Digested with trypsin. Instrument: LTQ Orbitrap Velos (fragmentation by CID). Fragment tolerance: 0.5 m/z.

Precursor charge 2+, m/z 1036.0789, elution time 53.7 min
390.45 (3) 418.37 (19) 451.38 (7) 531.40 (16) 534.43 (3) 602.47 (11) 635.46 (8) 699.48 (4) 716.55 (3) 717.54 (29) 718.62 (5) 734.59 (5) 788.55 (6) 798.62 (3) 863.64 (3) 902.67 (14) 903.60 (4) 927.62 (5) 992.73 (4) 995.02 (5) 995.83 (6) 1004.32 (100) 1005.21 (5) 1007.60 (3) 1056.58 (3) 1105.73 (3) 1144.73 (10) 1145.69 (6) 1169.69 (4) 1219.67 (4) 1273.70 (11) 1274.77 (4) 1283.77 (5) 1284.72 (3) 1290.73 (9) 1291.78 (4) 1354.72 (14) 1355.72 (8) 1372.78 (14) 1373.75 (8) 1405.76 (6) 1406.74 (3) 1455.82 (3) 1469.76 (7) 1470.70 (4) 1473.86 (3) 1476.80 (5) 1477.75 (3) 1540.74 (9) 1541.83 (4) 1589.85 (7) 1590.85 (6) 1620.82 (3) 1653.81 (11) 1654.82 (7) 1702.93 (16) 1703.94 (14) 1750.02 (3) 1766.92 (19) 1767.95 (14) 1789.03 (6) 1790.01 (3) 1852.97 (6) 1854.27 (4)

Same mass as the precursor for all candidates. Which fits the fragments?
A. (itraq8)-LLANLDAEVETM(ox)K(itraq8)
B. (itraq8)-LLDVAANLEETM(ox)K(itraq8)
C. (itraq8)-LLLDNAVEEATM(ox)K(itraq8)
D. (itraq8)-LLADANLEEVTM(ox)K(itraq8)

(itraq8)-LLADANLEEVTM(ox)K(itraq8), choice D. How many b and y ions match? 16 for A, 9 for B, 9 for C and 22 for D.

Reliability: firm
Assigned peaks:
mz,ion
451.38,y1
798.62,y4
927.62,y5
1056.58,y6
1169.69,y7
1283.77,y8
1354.72,y9
1469.76,y10
1540.74,y11
1653.81,y12
418.37,b1
531.40,b2
602.47,b3
717.54,b4
788.55,b5
902.67,b6
1144.73,b8
1273.70,b9
1372.78,b10
1473.86,b11
1620.82,b12
1455.82,b11-H2O
390.45,a1
718.62,b4 M+1
903.60,b6 M+1
1145.69,b8 M+1
1274.77,b9 M+1
1284.72,y8 M+1
1373.75,b10 M+1
1470.70,y10 M+1
1541.83,y11 M+1
1654.82,y12 M+1